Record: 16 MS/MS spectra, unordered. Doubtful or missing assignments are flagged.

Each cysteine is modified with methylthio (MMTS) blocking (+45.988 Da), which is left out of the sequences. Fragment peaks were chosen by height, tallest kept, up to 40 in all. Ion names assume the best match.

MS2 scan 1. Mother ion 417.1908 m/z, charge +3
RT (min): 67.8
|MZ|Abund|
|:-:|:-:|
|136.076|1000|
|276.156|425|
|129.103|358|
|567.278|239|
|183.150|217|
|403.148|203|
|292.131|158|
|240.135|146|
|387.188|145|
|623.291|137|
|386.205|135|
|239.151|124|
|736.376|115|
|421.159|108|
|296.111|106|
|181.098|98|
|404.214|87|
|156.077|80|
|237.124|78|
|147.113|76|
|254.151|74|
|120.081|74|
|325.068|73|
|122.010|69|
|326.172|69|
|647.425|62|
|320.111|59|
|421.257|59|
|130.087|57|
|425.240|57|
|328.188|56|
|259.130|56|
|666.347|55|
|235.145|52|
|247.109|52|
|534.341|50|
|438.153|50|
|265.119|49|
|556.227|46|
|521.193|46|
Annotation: y2 +KE at 276.156, y3 +Q at 404.214, y4 +Y at 567.278, y5 +V at 666.347, b3 +CGL at 320.111, b4 +T at 421.159, y2-NH3 at 259.130, y3-H2O at 386.205, y3-NH3 at 387.188, b4-H2O at 403.148, a1 at 122.010, internal-TY-CO at 237.124, internal-TY-H2O at 247.109, internal-TY at 265.119, internal-YQ at 292.131, immonium Y at 136.076
Hits:
* CGLTYVYQKE (very strong, 99%)
Modified residues: only the fixed ones
Bond coverage: 6 of 9
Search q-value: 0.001
Neutral mass: 1248.551 Da
Residues the ladder does not order: C1-L3, K9-E10

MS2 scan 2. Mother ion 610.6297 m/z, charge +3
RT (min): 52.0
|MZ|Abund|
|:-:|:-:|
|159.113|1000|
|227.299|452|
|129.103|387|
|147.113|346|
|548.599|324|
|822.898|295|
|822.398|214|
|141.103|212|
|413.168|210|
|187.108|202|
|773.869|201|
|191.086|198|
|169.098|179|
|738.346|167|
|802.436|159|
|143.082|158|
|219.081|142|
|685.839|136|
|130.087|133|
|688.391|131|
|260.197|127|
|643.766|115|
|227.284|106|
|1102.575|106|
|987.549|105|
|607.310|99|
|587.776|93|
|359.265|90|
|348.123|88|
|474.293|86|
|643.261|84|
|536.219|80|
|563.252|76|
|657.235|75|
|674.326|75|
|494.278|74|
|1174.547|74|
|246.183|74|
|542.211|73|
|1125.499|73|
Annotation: y1 +K at 147.113, y2 +L at 260.197, y3 +V at 359.265, y4 +D at 474.293, y6 +DV at 688.391, y7 +N at 802.436, y9 +GK at 987.549, y9++ at 494.278, y10 +N[Deamidated] at 1102.575, y13++ +EDE at 738.346, y14++ +A at 773.869, y15++ +P at 822.398, y15+++ at 548.599, b2 +SV at 187.108, y1-H2O at 129.103, y1-NH3 at 130.087, y11-H2O++ at 607.310, b2-H2O at 169.098, a2 at 159.113, internal-PAED at 413.168, internal-PAEDE at 542.211, internal-PAEDEN[Deamidated] at 657.235, y15++ M+1 at 822.898
Hits:
* SVPAEDEN[Deamidated]GKNDVDVLK (very strong, 99%)
Modified residues: deamidation on N8
Bond coverage: 11 of 16
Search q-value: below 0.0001
Neutral mass: 1828.867 Da
Residues the ladder does not order: S1-V2, E5-E7, G9-K10, D12-V13

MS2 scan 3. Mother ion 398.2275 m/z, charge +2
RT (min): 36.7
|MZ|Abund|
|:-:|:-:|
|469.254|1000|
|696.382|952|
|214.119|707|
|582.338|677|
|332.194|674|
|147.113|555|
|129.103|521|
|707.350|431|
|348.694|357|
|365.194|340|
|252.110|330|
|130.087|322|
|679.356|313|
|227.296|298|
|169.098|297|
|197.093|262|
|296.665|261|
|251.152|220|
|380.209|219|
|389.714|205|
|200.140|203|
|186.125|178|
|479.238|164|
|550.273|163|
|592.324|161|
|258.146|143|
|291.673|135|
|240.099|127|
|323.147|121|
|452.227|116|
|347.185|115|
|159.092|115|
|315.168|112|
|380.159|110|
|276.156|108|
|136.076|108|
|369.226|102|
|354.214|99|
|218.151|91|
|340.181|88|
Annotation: y1 +K at 147.113, y2 +A at 218.151, y3 +N at 332.194, y4 +H at 469.254, y5 +I at 582.338, y5++ at 291.673, y6 +N at 696.382, y6++ at 348.694, b2 +VN at 214.119, y1-H2O at 129.103, y1-NH3 at 130.087, y2-H2O at 200.140, y3-NH3 at 315.168, y4-NH3 at 452.227, y6-NH3 at 679.356, y6-NH3++ at 340.181, b2-NH3 at 197.093, a2 at 186.125, prec-NH3++ at 389.714, internal-IH at 251.152, internal-HN at 252.110, internal-HNA at 323.147, internal-NIH at 365.194, internal-NIHN at 479.238
Hits:
* VNIHNAK (very strong, 99%)
Modified residues: none
Bond coverage: 6 of 6
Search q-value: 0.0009
Neutral mass: 794.440 Da
Residues the ladder does not order: none

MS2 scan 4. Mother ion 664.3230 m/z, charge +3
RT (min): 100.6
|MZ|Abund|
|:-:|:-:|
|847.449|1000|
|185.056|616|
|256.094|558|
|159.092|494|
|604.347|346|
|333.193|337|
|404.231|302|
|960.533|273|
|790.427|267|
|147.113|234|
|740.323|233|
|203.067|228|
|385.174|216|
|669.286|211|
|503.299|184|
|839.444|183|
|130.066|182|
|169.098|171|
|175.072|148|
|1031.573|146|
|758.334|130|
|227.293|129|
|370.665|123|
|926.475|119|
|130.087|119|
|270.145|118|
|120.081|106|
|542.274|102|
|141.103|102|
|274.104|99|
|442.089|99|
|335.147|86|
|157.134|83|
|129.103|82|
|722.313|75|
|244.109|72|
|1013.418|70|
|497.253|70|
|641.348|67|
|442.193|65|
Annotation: y1 +K at 147.113, y2 +W at 333.193, y3 +A at 404.231, y4 +V at 503.299, y5 +T at 604.347, y6 +W at 790.427, y7 +G at 847.449, y8 +L at 960.533, y9 +A at 1031.573, b2 +DS at 203.067, b3 +A at 274.104, b5 +PA at 442.193, y1-H2O at 129.103, y1-NH3 at 130.087, b2-H2O at 185.056, b3-H2O at 256.094, b12-H2O at 1013.418, a2 at 175.072, internal-AP-CO at 141.103, internal-AP at 169.098, internal-GW at 244.109, internal-PAT at 270.145, internal-PATD at 385.174, immonium W at 159.092
Hits:
* DSAPATDGSGTALGWTVAWK (very strong, 99%)
Modified residues: none
Bond coverage: 12 of 19
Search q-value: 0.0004
From protein: Streptavidin (P22629)
Neutral mass: 1989.947 Da
Residues the ladder does not order: D1-S2, P4-A5, T6-T11

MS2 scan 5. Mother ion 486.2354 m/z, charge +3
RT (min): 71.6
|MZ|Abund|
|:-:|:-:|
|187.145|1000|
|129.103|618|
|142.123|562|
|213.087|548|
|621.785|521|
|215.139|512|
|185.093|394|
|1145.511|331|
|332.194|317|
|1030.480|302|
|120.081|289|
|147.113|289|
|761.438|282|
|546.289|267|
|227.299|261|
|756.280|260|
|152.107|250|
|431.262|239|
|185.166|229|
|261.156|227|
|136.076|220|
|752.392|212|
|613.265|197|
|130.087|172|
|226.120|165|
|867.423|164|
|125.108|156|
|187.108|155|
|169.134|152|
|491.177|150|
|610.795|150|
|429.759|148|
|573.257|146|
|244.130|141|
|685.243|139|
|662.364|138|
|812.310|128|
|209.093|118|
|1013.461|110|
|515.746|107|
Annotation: y1 +K at 147.113, y2 +N at 261.156, y3 +A at 332.194, y4 +V at 431.262, y5 +D at 546.289, y8 +D[Cation:Na]AL at 867.423, y9 +Y at 1030.480, y9++ at 515.746, y10 +D at 1145.511, y10++ at 573.257, y11++ +P at 621.785, b2 +LT at 215.139, y1-H2O at 129.103, y1-NH3 at 130.087, y2-NH3 at 244.130, y9-NH3 at 1013.461, a2 at 187.145, internal-PD-CO at 185.093, internal-PD at 213.087, immonium Y at 136.076
Hits:
* LTPDYDALDVANK with a sodium ion in place of a proton (+21.982 Da) (unlocalised) (strong, 90%)
Neutral mass: 1455.684 Da

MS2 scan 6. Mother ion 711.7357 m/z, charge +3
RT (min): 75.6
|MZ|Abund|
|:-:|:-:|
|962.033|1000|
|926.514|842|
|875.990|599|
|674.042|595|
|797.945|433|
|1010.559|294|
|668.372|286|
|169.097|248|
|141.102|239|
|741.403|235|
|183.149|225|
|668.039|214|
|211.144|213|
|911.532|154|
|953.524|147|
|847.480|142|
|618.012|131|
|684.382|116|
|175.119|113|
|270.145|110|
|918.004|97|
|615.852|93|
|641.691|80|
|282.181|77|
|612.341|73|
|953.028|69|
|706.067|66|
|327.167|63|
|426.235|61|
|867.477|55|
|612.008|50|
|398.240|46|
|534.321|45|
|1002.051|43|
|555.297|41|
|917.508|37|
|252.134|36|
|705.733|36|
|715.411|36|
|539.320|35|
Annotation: y1 +R at 175.119, y7 at 715.411, y9 +PV at 911.532, y10++ +R at 534.321, y11++ +Y at 615.852, y12++ +H at 684.382, y13++ +N at 741.403, y14++ +L at 797.945, y15++ +V at 847.480, y16++ +G at 875.990, y17++ +T at 926.514, y17+++ at 618.012, y18++ +A at 962.033, y18+++ at 641.691, y19++ +P at 1010.559, y19+++ at 674.042, b2 +LP at 211.144, b3 +A at 282.181, b6 +TGV at 539.320, y16-NH3++ at 867.477, y17-H2O++ at 917.508, y17-NH3++ at 918.004, y18-H2O++ at 953.028, y18-NH3++ at 953.524, y19-NH3++ at 1002.051, a2 at 183.149, prec-H2O+++ at 705.733, prec-NH3+++ at 706.067, internal-PA-CO at 141.102, internal-PA at 169.097, internal-PAT-H2O at 252.134, internal-PAT at 270.145, internal-PATG at 327.167, internal-PATGV at 426.235
Hits:
* LPATGVLNHYRPVAVSPSVR (very strong, 99%)
Modified residues: none
Bond coverage: 13 of 19
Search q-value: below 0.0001
Neutral mass: 2132.185 Da
Residues the ladder does not order: P12-V13, A14-V19

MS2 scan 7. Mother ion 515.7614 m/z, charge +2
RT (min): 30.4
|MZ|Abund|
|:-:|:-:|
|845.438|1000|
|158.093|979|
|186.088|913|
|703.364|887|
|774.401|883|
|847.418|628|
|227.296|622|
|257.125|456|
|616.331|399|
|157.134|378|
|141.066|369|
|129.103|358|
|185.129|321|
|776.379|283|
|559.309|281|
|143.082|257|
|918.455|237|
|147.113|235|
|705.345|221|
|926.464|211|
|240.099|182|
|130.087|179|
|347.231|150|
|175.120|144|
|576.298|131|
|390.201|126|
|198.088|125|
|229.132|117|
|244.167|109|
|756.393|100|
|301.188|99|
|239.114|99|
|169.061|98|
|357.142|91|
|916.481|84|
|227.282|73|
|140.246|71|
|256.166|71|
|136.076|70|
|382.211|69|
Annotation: y1 +K at 147.113, y3 +SL at 347.231, y5 +PD at 559.309, y6 +G at 616.331, y7 +S at 703.364, y8 +A at 774.401, y9 +A at 845.438, y10 +A at 916.481, b2 +NA at 186.088, b3 +A at 257.125, y1-H2O at 129.103, y1-NH3 at 130.087, y8-H2O at 756.393, b2-NH3 at 169.061, b3-H2O at 239.114, b3-NH3 at 240.099, a2 at 158.093, a3 at 229.132, internal-AA at 143.082, internal-SGPD at 357.142
Hits:
* NAAASGPDSLK (very strong, 99%)
Modified residues: none
Bond coverage: 8 of 10
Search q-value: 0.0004
Neutral mass: 1029.508 Da
Residues the ladder does not order: P7-D8, S9-L10

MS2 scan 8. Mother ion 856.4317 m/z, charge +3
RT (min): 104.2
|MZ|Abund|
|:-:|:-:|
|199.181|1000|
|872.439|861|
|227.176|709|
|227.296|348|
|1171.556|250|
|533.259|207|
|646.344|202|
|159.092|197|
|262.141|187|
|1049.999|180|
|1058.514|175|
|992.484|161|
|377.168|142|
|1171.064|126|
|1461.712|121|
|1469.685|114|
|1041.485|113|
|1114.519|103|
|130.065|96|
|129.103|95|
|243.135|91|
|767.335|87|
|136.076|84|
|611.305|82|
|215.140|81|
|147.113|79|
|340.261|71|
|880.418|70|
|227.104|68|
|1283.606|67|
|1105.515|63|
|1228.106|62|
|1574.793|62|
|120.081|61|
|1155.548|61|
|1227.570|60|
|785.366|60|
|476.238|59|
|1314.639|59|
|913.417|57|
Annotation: y1 +K at 147.113, y2 +D at 262.141, y3 +D at 377.168, y4 +V at 476.238, y5 +G at 533.259, y6 +L at 646.344, y8 +PE at 872.439, y9 +W at 1058.514, y11 +QQ at 1314.639, y12 +F at 1461.712, y13 +L at 1574.793, y17++ at 992.484, y18++ +N[Deamidated] at 1049.999, y19++ +E at 1114.519, y20++ +L at 1171.064, b2 +IL at 227.176, b3 +L at 340.261, y1-H2O at 129.103, y9-NH3 at 1041.485, y19-H2O++ at 1105.515, a2 at 199.181, internal-LE-CO at 215.140, internal-PE at 227.104, internal-LE at 243.135, internal-PELGVD at 611.305, immonium F at 120.081, immonium W at 159.092, y20++ M+1 at 1171.556
Hits:
* ILLEN[Deamidated]GQSHLFQQWPELGVDDK (very strong, 98%)
Modified residues: deamidation on N5
Bond coverage: 15 of 21
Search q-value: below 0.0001
Neutral mass: 2566.273 Da
Residues the ladder does not order: G6-H9, P15-E16

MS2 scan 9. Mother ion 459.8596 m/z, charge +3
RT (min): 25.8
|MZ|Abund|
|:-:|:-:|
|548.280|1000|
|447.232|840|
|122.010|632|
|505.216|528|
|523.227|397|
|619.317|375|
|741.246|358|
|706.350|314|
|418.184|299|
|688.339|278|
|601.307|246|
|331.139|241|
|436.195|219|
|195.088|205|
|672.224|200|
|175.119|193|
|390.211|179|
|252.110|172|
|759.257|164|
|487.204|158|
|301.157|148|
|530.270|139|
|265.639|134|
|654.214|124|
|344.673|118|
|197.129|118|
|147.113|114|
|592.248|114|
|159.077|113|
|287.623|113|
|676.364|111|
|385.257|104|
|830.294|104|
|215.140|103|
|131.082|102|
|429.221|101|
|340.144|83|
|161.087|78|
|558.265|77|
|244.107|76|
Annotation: y1 +R at 175.119, y3 +TN at 390.211, y4 +G at 447.232, y5 +T at 548.280, y6 +A at 619.317, y7 +S at 706.350, y12++ at 592.248, b2 +HG at 195.088, b3 +G at 252.110, b5 +PS at 436.195, b6 +S at 523.227, b7 +C at 672.224, b8 +S at 759.257, b9 +A at 830.294, y4-H2O at 429.221, y5-H2O at 530.270, y5-H2O++ at 265.639, y6-H2O at 601.307, y6-H2O++ at 301.157, y7-H2O at 688.339, y7-H2O++ at 344.673, b5-H2O at 418.184, b6-H2O at 505.216, b7-H2O at 654.214, b8-H2O at 741.246, internal-SA-CO at 131.082, internal-SA at 159.077
Hits:
* HGGPSSCSATGTNR (very strong, 99%)
Modified residues: only the fixed ones
Bond coverage: 10 of 13
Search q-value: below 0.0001
From protein: Protease 1 (P15636)
Neutral mass: 1376.557 Da
Residues the ladder does not order: H1-G2, P4-S5, T12-N13

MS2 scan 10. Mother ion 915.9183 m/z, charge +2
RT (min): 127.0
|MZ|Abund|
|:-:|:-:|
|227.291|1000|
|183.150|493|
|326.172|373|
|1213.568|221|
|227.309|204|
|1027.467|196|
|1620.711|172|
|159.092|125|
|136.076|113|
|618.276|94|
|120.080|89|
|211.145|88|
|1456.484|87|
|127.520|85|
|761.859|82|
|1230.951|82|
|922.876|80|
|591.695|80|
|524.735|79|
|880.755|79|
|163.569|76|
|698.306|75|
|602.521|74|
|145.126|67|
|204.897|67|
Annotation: y6 at 698.306, y9 +ISE at 1027.467, y11 +SV at 1213.568, y14 +DYE at 1620.711, b2 +PI at 211.145, b3 +D at 326.172, b5 +YE at 618.276, a2 at 183.150, immonium Y at 136.076
Hits:
* PIDYESVISECSMALK (strong, 90%)
Modified residues: only the fixed ones
Bond coverage: 5 of 15
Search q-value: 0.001
Neutral mass: 1829.822 Da
Residues the ladder does not order: P1-I2, Y4-E5, S6-V7, I8-E10, C11-K16

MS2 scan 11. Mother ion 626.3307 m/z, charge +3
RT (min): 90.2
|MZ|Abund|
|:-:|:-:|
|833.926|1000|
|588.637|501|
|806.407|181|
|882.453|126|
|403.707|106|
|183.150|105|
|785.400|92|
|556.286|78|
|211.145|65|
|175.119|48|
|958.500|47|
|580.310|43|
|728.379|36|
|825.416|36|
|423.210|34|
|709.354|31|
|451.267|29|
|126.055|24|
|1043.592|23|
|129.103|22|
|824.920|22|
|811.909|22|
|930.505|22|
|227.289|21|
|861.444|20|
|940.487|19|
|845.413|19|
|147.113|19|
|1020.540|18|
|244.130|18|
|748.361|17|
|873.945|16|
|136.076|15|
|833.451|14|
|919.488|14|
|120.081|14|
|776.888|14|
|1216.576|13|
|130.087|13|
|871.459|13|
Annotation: none made
Hits: unidentified
Neutral mass: 1875.970 Da

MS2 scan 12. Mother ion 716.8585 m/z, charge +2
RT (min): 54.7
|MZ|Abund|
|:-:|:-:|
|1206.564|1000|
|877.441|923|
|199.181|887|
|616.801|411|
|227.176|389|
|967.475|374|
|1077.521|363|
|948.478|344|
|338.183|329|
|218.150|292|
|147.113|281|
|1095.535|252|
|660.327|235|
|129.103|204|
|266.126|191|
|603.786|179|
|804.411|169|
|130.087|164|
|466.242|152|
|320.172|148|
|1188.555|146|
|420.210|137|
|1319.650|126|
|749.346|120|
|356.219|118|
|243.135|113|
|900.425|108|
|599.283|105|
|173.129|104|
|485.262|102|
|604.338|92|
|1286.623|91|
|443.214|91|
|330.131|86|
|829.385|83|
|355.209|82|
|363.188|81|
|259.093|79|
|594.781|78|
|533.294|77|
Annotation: y1 +K at 147.113, y2 +A at 218.150, y4 +SD at 420.210, y5 +L at 533.294, y6 +A at 604.338, y8 +AE at 804.411, y9 +Y at 967.475, y10 +Q at 1095.535, y11++ +H at 616.801, b3 +SLH at 338.183, b4 +Q at 466.242, b7 +YAE at 829.385, b8 +A at 900.425, y1-H2O at 129.103, y1-NH3 at 130.087, y10-H2O at 1077.521, b3-H2O at 320.172, b11-H2O++ at 599.283, a2 at 173.129, internal-HQ at 266.126
Hits:
* SLHQYAEALSDAK (very strong, 99%)
Modified residues: none
Bond coverage: 9 of 12
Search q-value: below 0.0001
Neutral mass: 1431.702 Da
Residues the ladder does not order: S1-L2, A6-E7, S10-D11

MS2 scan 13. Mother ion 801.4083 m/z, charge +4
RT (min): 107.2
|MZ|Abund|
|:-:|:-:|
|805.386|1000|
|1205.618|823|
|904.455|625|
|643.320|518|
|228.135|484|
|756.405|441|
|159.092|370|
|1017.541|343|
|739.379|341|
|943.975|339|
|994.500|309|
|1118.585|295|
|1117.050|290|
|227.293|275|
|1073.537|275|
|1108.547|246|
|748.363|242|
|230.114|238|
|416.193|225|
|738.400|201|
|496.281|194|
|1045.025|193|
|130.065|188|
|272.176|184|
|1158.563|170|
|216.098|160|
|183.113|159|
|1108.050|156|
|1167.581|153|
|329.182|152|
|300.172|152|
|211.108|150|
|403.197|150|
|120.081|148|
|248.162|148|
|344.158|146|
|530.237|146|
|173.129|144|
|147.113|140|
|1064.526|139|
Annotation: y1 +K at 147.113, y2 +T at 248.162, y4 +TF at 496.281, y6 +HD at 748.363, y7 +G at 805.386, y7++ at 403.197, y8 +V at 904.455, y9 +L at 1017.541, y10 +T at 1118.585, y11 +S at 1205.618, y17++ at 943.975, y18++ +T at 994.500, y19++ +T at 1045.025, y20++ +G at 1073.537, y21++ +S at 1117.050, y22++ +T at 1167.581, b2 +IN at 228.135, b3 +T at 329.182, b5 +QW at 643.320, b6 +L at 756.405, y20-H2O++ at 1064.526, y21-H2O++ at 1108.050, y21-NH3++ at 1108.547, y22-H2O++ at 1158.563, b2-NH3 at 211.108, b6-H2O at 738.400, b6-NH3 at 739.379, internal-NT at 216.098, internal-TQ at 230.114, internal-WL-CO at 272.176, internal-WL at 300.172, internal-NTQ at 344.158, internal-TQW at 416.193, internal-NTQW at 530.237, immonium F at 120.081, immonium W at 159.092
Hits:
* INTQWLLTSGTTE[Dehydrated]ANAWKSTLVGHDTFTK (weak, 60%)
* INTQWLLTSGTT[Dehydrated]EANAWKSTLVGHDTFTK (very weak, 15%)
Localization is not certain.
Neutral mass: 3201.604 Da

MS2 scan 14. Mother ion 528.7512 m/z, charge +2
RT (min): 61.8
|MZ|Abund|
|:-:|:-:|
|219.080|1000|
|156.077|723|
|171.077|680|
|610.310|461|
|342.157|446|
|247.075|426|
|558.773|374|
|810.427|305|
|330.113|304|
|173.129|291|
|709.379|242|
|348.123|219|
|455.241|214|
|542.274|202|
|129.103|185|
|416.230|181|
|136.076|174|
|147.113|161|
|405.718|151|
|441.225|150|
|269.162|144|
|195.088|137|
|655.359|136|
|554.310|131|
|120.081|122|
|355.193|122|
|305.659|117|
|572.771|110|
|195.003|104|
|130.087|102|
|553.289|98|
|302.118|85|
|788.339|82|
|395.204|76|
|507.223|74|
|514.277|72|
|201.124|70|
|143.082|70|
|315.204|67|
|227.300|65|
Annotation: y1 +H at 156.077, y2 +I at 269.162, y3 +F at 416.230, y4 +H at 553.289, y5 +G at 610.310, y5++ at 305.659, y6 +V at 709.379, y6++ at 355.193, y7 +T at 810.427, y7++ at 405.718, b2 +DM at 247.075, b3 +T at 348.123, b7 at 788.339, b3-H2O at 330.113, a2 at 219.080, internal-TV-CO at 173.129, internal-GH at 195.088, internal-TV at 201.124, internal-GHF at 342.157, internal-TVGH at 395.204, internal-VGHF at 441.225, internal-GHFI at 455.241, immonium F at 120.081
Hits:
* DMTVGHFIH (very strong, 99%)
Modified residues: none
Bond coverage: 7 of 8
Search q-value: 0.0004
Neutral mass: 1055.488 Da
Residues the ladder does not order: D1-M2

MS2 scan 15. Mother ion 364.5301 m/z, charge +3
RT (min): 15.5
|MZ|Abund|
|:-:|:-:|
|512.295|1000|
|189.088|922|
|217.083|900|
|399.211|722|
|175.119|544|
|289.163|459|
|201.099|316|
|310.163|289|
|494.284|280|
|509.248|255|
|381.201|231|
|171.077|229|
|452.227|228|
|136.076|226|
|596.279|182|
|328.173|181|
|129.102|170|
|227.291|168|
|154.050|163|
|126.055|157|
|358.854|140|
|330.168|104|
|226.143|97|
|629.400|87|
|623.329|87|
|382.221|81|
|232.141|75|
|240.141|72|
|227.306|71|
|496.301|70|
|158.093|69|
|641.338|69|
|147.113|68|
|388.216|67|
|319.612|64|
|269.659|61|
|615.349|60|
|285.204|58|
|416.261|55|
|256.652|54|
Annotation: y1 +R at 175.119, y2 +G at 232.141, y3 +G at 289.163, y4 +Y at 452.227, y5 +G at 509.248, y6 +S at 596.279, b2 +RK at 285.204, b4 +PN at 496.301, y1-NH3 at 158.093, b4-NH3++ at 240.141, b6-NH3 at 623.329, prec-NH3+++ at 358.854, immonium Y at 136.076
Hits:
* RKPNSGYGGR (very strong, 99%)
Modified residues: none
Bond coverage: 7 of 9
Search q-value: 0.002
Neutral mass: 1090.568 Da
Residues the ladder does not order: R1-K2, P3-N4

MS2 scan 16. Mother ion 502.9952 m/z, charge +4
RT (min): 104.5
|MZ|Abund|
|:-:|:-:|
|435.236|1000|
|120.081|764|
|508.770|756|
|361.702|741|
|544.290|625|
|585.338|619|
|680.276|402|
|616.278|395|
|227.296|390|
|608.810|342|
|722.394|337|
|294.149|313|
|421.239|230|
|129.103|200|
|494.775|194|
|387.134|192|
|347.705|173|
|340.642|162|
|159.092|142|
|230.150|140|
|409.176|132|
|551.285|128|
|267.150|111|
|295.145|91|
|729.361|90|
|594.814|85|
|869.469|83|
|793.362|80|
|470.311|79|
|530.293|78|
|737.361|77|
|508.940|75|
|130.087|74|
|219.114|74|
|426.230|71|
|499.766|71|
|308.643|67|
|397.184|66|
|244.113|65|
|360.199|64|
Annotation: y2 +M[Oxidation]K at 294.149, y3 +D at 409.176, y6 +GT[Dehydrated]M at 680.276, y6++ at 340.642, y7 +L at 793.362, y7++ at 397.184, b4 at 470.311, b5 +D at 585.338, b6 +H at 722.394, b6++ at 361.702, b7 +F at 869.469, b7++ at 435.236, b8++ +F at 508.770, b9++ +A at 544.290, b10++ +E at 608.810, y1-H2O at 129.103, y1-NH3 at 130.087, y2-CH4SO at 230.150, y6-CH4SO at 616.278, y6-CH4SO++ at 308.643, y7-CH4SO at 729.361, b7-H2O++ at 426.230, b8-H2O++ at 499.766, internal-FA at 219.114, internal-FF-CO at 267.150, internal-FF at 295.145, internal-GT[Dehydrated]MD at 387.134, immonium F at 120.081
Hits:
* RSLLDHFFAELGT[Dehydrated]MDM[Oxidation]K (strong, 85%)
Modified residues: dehydration on T13 and oxidation on M16
Bond coverage: 10 of 16
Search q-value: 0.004
Neutral mass: 2007.952 Da
Residues the ladder does not order: R1-L4, G12-M14, M16-K17

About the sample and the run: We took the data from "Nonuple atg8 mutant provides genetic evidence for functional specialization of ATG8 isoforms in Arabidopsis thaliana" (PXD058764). organism=Arabidopsis thaliana. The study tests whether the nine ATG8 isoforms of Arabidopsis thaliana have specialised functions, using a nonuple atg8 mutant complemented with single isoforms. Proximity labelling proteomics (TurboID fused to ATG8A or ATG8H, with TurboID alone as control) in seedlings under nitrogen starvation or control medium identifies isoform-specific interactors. Conditions of this sample: strain: Col-0; material: seedlings, 7-day-old; extract: streptavidin pull-down of biotinylated proteins, on-bead trypsin digest. Digestion was done with trypsin. How were the spectra acquired? On Orbitrap Exploris 480, using HCD.